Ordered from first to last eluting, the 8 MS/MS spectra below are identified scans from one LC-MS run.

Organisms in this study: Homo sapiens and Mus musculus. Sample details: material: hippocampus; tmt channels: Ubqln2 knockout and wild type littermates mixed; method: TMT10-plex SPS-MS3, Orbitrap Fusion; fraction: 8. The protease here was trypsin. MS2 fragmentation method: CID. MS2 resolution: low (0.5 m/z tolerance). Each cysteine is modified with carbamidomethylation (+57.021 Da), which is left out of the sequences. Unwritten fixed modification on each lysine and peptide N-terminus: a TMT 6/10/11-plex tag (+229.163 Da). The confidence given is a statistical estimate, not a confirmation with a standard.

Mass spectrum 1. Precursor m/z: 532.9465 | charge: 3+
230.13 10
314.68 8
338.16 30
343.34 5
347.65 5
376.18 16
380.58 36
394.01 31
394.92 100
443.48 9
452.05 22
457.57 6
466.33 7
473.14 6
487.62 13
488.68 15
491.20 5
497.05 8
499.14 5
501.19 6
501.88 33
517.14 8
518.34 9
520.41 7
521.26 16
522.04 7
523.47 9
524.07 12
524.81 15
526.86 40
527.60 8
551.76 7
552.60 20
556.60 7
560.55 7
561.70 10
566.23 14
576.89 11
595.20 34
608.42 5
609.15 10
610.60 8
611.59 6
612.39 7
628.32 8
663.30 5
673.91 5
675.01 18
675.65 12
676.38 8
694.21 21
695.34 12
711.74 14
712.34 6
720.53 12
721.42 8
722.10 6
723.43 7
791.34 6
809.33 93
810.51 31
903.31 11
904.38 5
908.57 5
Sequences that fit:
  AIM[Oxidation]NLDVEQYR (confidence 0.99)
Error: -0.2 ppm | Intensity explained: 50%
Marked peaks:
230.13 10 = ?
314.68 8 = ?
338.16 30 = y2
343.34 5 = ?
347.65 5 = y5²⁺
376.18 16 = ?
380.58 36 = ?
394.01 31 = ?
394.92 100 = b5²⁺
443.48 9 = b6-H2O²⁺
452.05 22 = b6²⁺
457.57 6 = ?
466.33 7 = y3
473.14 6 = ?
487.62 13 = ?
488.68 15 = ?
491.20 5 = ?
497.05 8 = ?
499.14 5 = ?
501.19 6 = ?
501.88 33 = b7²⁺
517.14 8 = ?
518.34 9 = ?
520.41 7 = ?
521.26 16 = ?
522.04 7 = ?
523.47 9 = ?
524.07 12 = ?
524.81 15 = ?
526.86 40 = parent-H2O³⁺
527.60 8 = ?
551.76 7 = ?
552.60 20 = ?
556.60 7 = ?
560.55 7 = ?
561.70 10 = ?
566.23 14 = b8²⁺
576.89 11 = ?
595.20 34 = y4
608.42 5 = ?
609.15 10 = ?
610.60 8 = ?
611.59 6 = ?
612.39 7 = ?
628.32 8 = ?
663.30 5 = ?
673.91 5 = ?
675.01 18 = ?
675.65 12 = ?
676.38 8 = ?
694.21 21 = y5
695.34 12 = y5 iso1
711.74 14 = b10²⁺
712.34 6 = ?
720.53 12 = ?
721.42 8 = ?
722.10 6 = ?
723.43 7 = ?
791.34 6 = ?
809.33 93 = y6
810.51 31 = y6 iso1
903.31 11 = b6
904.38 5 = ?
908.57 5 = ?

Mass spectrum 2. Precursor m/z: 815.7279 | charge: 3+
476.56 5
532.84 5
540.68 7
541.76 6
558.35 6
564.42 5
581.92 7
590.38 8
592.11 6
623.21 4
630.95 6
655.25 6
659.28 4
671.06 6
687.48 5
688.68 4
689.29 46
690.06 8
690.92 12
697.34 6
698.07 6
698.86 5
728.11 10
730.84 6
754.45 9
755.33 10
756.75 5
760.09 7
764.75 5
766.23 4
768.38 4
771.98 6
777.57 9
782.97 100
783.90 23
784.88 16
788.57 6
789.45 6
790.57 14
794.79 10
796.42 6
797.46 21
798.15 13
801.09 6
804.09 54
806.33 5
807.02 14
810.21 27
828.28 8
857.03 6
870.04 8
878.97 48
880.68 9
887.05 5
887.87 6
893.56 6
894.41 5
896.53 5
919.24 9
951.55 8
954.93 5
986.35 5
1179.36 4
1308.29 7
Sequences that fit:
  VNCYGQEVESMETPESK (confidence 0.90)
Error: +0.6 ppm | Intensity explained: 21%
Marked peaks:
476.56 5 = ?
532.84 5 = ?
540.68 7 = ?
541.76 6 = ?
558.35 6 = ?
564.42 5 = ?
581.92 7 = ?
590.38 8 = b8²⁺
592.11 6 = ?
623.21 4 = ?
630.95 6 = ?
655.25 6 = ?
659.28 4 = ?
671.06 6 = ?
687.48 5 = ?
688.68 4 = ?
689.29 46 = y4
690.06 8 = ?
690.92 12 = ?
697.34 6 = ?
698.07 6 = ?
698.86 5 = ?
728.11 10 = ?
730.84 6 = ?
754.45 9 = ?
755.33 10 = ?
756.75 5 = ?
760.09 7 = ?
764.75 5 = ?
766.23 4 = b4
768.38 4 = ?
771.98 6 = ?
777.57 9 = ?
782.97 100 = ?
783.90 23 = ?
784.88 16 = ?
788.57 6 = ?
789.45 6 = ?
790.57 14 = y5
794.79 10 = ?
796.42 6 = ?
797.46 21 = ?
798.15 13 = ?
801.09 6 = ?
804.09 54 = ?
806.33 5 = ?
807.02 14 = ?
810.21 27 = ?
828.28 8 = b12²⁺
857.03 6 = ?
870.04 8 = ?
878.97 48 = b13²⁺
880.68 9 = ?
887.05 5 = ?
887.87 6 = ?
893.56 6 = ?
894.41 5 = ?
896.53 5 = ?
919.24 9 = y6
951.55 8 = b6
954.93 5 = ?
986.35 5 = ?
1179.36 4 = b8
1308.29 7 = ?

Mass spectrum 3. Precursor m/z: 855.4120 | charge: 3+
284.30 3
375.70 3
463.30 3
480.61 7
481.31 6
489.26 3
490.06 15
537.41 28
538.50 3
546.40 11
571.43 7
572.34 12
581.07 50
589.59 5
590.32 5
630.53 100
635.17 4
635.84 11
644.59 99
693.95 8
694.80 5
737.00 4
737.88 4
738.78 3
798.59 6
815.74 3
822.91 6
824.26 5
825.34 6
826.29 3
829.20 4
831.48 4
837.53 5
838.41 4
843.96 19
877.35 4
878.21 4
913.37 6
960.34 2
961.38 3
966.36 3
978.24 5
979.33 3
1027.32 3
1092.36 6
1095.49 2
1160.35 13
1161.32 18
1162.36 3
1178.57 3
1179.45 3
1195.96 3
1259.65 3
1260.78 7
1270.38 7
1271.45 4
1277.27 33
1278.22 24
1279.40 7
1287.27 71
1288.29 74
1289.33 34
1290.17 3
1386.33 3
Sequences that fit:
  TCEEQTLSVPYNDYGDSK (confidence 0.99)
Error: -0.5 ppm | Intensity explained: 52%
Marked peaks:
284.30 3 = ?
375.70 3 = ?
463.30 3 = ?
480.61 7 = ?
481.31 6 = ?
489.26 3 = ?
490.06 15 = b6²⁺
537.41 28 = ?
538.50 3 = ?
546.40 11 = b7²⁺
571.43 7 = ?
572.34 12 = ?
581.07 50 = ?
589.59 5 = ?
590.32 5 = ?
630.53 100 = b9-H2O²⁺
635.17 4 = ?
635.84 11 = ?
644.59 99 = y9²⁺
693.95 8 = ?
694.80 5 = ?
737.00 4 = ?
737.88 4 = ?
738.78 3 = ?
798.59 6 = ?
815.74 3 = ?
822.91 6 = ?
824.26 5 = ?
825.34 6 = ?
826.29 3 = ?
829.20 4 = ?
831.48 4 = ?
837.53 5 = ?
838.41 4 = ?
843.96 19 = y13²⁺
877.35 4 = ?
878.21 4 = ?
913.37 6 = y6
960.34 2 = ?
961.38 3 = ?
966.36 3 = ?
978.24 5 = b6
979.33 3 = b6 iso1
1027.32 3 = y7
1092.36 6 = ?
1095.49 2 = ?
1160.35 13 = b8-H2O
1161.32 18 = b8-NH3
1162.36 3 = b8-NH3 iso1
1178.57 3 = ?
1179.45 3 = ?
1195.96 3 = ?
1259.65 3 = ?
1260.78 7 = ?
1270.38 7 = ?
1271.45 4 = ?
1277.27 33 = b9
1278.22 24 = b9 iso1
1279.40 7 = ?
1287.27 71 = y9
1288.29 74 = ?
1289.33 34 = ?
1290.17 3 = ?
1386.33 3 = y10

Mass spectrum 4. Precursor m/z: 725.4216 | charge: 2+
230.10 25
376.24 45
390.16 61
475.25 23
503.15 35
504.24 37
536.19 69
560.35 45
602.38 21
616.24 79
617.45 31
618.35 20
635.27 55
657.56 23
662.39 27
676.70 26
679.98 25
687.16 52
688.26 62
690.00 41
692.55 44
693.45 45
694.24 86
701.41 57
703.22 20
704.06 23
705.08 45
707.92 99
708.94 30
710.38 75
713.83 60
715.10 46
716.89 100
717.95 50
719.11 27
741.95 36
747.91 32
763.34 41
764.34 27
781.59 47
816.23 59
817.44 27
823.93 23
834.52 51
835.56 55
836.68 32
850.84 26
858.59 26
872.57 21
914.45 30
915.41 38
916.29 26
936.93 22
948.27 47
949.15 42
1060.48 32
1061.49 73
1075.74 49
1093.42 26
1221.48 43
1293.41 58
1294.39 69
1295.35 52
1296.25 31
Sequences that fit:
  CILAQVCK (confidence 0.99)
Error: +2.6 ppm | Intensity explained: 19%
Marked peaks:
230.10 25 = ?
376.24 45 = y1
390.16 61 = b1
475.25 23 = a2
503.15 35 = b2
504.24 37 = ?
536.19 69 = y2
560.35 45 = ?
602.38 21 = ?
616.24 79 = b3
617.45 31 = ?
618.35 20 = ?
635.27 55 = y3
657.56 23 = ?
662.39 27 = ?
676.70 26 = ?
679.98 25 = ?
687.16 52 = ?
688.26 62 = ?
690.00 41 = ?
692.55 44 = ?
693.45 45 = ?
694.24 86 = ?
701.41 57 = ?
703.22 20 = ?
704.06 23 = ?
705.08 45 = ?
707.92 99 = ?
708.94 30 = ?
710.38 75 = ?
713.83 60 = ?
715.10 46 = ?
716.89 100 = ?
717.95 50 = ?
719.11 27 = ?
741.95 36 = ?
747.91 32 = ?
763.34 41 = y4
764.34 27 = ?
781.59 47 = ?
816.23 59 = ?
817.44 27 = ?
823.93 23 = ?
834.52 51 = y5
835.56 55 = ?
836.68 32 = ?
850.84 26 = ?
858.59 26 = ?
872.57 21 = ?
914.45 30 = b6
915.41 38 = ?
916.29 26 = ?
936.93 22 = ?
948.27 47 = ?
949.15 42 = ?
1060.48 32 = y7
1061.49 73 = ?
1075.74 49 = ?
1093.42 26 = ?
1221.48 43 = ?
1293.41 58 = ?
1294.39 69 = ?
1295.35 52 = ?
1296.25 31 = ?

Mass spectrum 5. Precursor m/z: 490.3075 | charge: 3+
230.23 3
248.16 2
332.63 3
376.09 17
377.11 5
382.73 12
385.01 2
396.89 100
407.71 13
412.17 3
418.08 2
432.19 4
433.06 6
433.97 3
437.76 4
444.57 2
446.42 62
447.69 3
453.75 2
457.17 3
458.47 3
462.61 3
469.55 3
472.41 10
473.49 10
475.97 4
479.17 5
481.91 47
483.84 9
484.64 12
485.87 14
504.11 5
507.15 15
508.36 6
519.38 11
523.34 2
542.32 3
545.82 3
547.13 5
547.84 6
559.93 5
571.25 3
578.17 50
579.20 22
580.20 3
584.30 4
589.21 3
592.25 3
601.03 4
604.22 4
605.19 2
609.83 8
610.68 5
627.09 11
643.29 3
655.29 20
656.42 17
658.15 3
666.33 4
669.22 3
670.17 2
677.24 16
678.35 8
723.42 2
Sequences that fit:
  AIGLAHVAMK (confidence 0.95)
Error: +0.4 ppm | Intensity explained: 60%
Marked peaks:
230.23 3 = ?
248.16 2 = ?
332.63 3 = ?
376.09 17 = y1
377.11 5 = y1 iso1
382.73 12 = ?
385.01 2 = ?
396.89 100 = b6²⁺
407.71 13 = y5²⁺
412.17 3 = ?
418.08 2 = ?
432.19 4 = ?
433.06 6 = ?
433.97 3 = ?
437.76 4 = ?
444.57 2 = ?
446.42 62 = b7²⁺
447.69 3 = ?
453.75 2 = ?
457.17 3 = ?
458.47 3 = ?
462.61 3 = ?
469.55 3 = ?
472.41 10 = ?
473.49 10 = ?
475.97 4 = ?
479.17 5 = ?
481.91 47 = b8²⁺
483.84 9 = ?
484.64 12 = ?
485.87 14 = ?
504.11 5 = ?
507.15 15 = y2
508.36 6 = ?
519.38 11 = ?
523.34 2 = ?
542.32 3 = ?
545.82 3 = ?
547.13 5 = ?
547.84 6 = ?
559.93 5 = ?
571.25 3 = ?
578.17 50 = y3
579.20 22 = y3 iso1
580.20 3 = ?
584.30 4 = b4
589.21 3 = ?
592.25 3 = ?
601.03 4 = ?
604.22 4 = ?
605.19 2 = ?
609.83 8 = ?
610.68 5 = ?
627.09 11 = ?
643.29 3 = ?
655.29 20 = b5
656.42 17 = ?
658.15 3 = ?
666.33 4 = ?
669.22 3 = ?
670.17 2 = ?
677.24 16 = y4
678.35 8 = y4 iso1
723.42 2 = ?

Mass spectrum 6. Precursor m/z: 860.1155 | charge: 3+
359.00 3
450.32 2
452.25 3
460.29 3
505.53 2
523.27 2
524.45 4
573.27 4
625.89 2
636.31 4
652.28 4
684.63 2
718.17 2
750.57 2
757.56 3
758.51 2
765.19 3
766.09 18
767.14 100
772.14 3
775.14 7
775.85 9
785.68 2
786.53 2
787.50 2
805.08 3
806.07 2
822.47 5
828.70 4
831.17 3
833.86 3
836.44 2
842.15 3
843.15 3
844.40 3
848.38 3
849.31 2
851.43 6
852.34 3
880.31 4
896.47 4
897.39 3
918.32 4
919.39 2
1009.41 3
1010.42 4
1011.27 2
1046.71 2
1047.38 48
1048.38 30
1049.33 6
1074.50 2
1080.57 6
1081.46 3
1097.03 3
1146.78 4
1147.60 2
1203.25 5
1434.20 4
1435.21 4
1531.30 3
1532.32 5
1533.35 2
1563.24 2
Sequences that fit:
  QESGSSLEPPSGLALEDGAHVLR (confidence 0.99)
Error: +0.4 ppm | Intensity explained: 33%
Marked peaks:
359.00 3 = ?
450.32 2 = ?
452.25 3 = ?
460.29 3 = ?
505.53 2 = ?
523.27 2 = ?
524.45 4 = ?
573.27 4 = ?
625.89 2 = ?
636.31 4 = ?
652.28 4 = y6
684.63 2 = ?
718.17 2 = ?
750.57 2 = ?
757.56 3 = ?
758.51 2 = ?
765.19 3 = ?
766.09 18 = y15²⁺
767.14 100 = ?
772.14 3 = ?
775.14 7 = ?
775.85 9 = ?
785.68 2 = ?
786.53 2 = ?
787.50 2 = ?
805.08 3 = ?
806.07 2 = ?
822.47 5 = ?
828.70 4 = ?
831.17 3 = y16²⁺
833.86 3 = ?
836.44 2 = ?
842.15 3 = b15²⁺
843.15 3 = ?
844.40 3 = ?
848.38 3 = ?
849.31 2 = ?
851.43 6 = ?
852.34 3 = ?
880.31 4 = ?
896.47 4 = y8
897.39 3 = ?
918.32 4 = b7
919.39 2 = b7 iso1
1009.41 3 = y9
1010.42 4 = ?
1011.27 2 = ?
1046.71 2 = y21²⁺
1047.38 48 = b8
1048.38 30 = b8 iso1
1049.33 6 = ?
1074.50 2 = ?
1080.57 6 = y10
1081.46 3 = y10 iso1
1097.03 3 = ?
1146.78 4 = ?
1147.60 2 = ?
1203.25 5 = ?
1434.20 4 = ?
1435.21 4 = ?
1531.30 3 = ?
1532.32 5 = ?
1533.35 2 = ?
1563.24 2 = ?

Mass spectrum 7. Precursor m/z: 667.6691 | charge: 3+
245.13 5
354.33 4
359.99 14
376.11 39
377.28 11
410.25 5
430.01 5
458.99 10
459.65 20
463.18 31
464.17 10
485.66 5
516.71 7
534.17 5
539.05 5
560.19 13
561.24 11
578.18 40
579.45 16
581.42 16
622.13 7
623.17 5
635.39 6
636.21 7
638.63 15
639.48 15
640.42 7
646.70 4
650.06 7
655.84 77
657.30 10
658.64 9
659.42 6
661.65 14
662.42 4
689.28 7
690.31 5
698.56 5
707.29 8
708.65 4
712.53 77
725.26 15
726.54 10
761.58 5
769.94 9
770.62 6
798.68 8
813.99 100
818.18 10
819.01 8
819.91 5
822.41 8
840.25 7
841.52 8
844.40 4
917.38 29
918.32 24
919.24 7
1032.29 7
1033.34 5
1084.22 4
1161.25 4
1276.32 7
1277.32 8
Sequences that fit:
  SMIQEVDEDFDSK (confidence 0.99)
Error: +2.0 ppm | Intensity explained: 47%
Marked peaks:
245.13 5 = ?
354.33 4 = ?
359.99 14 = ?
376.11 39 = y1
377.28 11 = y1 iso1
410.25 5 = ?
430.01 5 = ?
458.99 10 = ?
459.65 20 = b6²⁺
463.18 31 = y2
464.17 10 = y2 iso1
485.66 5 = y6²⁺
516.71 7 = b7²⁺
534.17 5 = ?
539.05 5 = ?
560.19 13 = y3-H2O
561.24 11 = ?
578.18 40 = y3
579.45 16 = ?
581.42 16 = b8²⁺
622.13 7 = ?
623.17 5 = ?
635.39 6 = ?
636.21 7 = ?
638.63 15 = b9²⁺
639.48 15 = ?
640.42 7 = ?
646.70 4 = ?
650.06 7 = ?
655.84 77 = ?
657.30 10 = y9²⁺
658.64 9 = ?
659.42 6 = ?
661.65 14 = parent-H2O³⁺
662.42 4 = ?
689.28 7 = b4
690.31 5 = ?
698.56 5 = ?
707.29 8 = y4-H2O
708.65 4 = ?
712.53 77 = b10²⁺
725.26 15 = y4
726.54 10 = ?
761.58 5 = ?
769.94 9 = b11²⁺
770.62 6 = ?
798.68 8 = ?
813.99 100 = ?
818.18 10 = b5
819.01 8 = ?
819.91 5 = ?
822.41 8 = ?
840.25 7 = y5
841.52 8 = ?
844.40 4 = ?
917.38 29 = b6
918.32 24 = ?
919.24 7 = ?
1032.29 7 = b7
1033.34 5 = b7 iso1
1084.22 4 = ?
1161.25 4 = ?
1276.32 7 = b9
1277.32 8 = ?

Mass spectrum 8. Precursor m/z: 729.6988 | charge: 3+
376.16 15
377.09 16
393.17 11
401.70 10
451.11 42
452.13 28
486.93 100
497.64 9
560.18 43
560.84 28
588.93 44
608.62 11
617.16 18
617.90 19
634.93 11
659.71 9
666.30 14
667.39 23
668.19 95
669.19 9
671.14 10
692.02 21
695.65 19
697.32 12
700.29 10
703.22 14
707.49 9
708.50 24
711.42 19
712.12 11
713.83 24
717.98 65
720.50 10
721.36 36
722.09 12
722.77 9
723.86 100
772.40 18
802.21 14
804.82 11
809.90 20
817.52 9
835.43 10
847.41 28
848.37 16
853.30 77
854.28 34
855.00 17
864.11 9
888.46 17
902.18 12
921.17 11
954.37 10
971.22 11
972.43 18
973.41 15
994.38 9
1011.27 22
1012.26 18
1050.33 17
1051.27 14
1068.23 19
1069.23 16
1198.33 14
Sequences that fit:
  SDVASLVAFGGTPYTDSDR (confidence 0.90)
Error: +2.3 ppm | Intensity explained: 48%
Marked peaks:
376.16 15 = ?
377.09 16 = y3
393.17 11 = ?
401.70 10 = ?
451.11 42 = b7²⁺
452.13 28 = ?
486.93 100 = b8²⁺
497.64 9 = ?
560.18 43 = b9²⁺
560.84 28 = ?
588.93 44 = b10²⁺
608.62 11 = ?
617.16 18 = b11²⁺
617.90 19 = ?
634.93 11 = ?
659.71 9 = ?
666.30 14 = ?
667.39 23 = ?
668.19 95 = b12²⁺
669.19 9 = ?
671.14 10 = b5-H2O
692.02 21 = ?
695.65 19 = ?
697.32 12 = ?
700.29 10 = ?
703.22 14 = ?
707.49 9 = ?
708.50 24 = ?
711.42 19 = ?
712.12 11 = ?
713.83 24 = ?
717.98 65 = ?
720.50 10 = ?
721.36 36 = ?
722.09 12 = ?
722.77 9 = ?
723.86 100 = parent-H2O³⁺
772.40 18 = ?
802.21 14 = b6
804.82 11 = ?
809.90 20 = ?
817.52 9 = ?
835.43 10 = ?
847.41 28 = ?
848.37 16 = ?
853.30 77 = y7
854.28 34 = y7 iso1
855.00 17 = ?
864.11 9 = ?
888.46 17 = ?
902.18 12 = ?
921.17 11 = ?
954.37 10 = y8
971.22 11 = ?
972.43 18 = b8
973.41 15 = ?
994.38 9 = ?
1011.27 22 = y9
1012.26 18 = y9 iso1
1050.33 17 = ?
1051.27 14 = ?
1068.23 19 = y10
1069.23 16 = y10 iso1
1198.33 14 = ?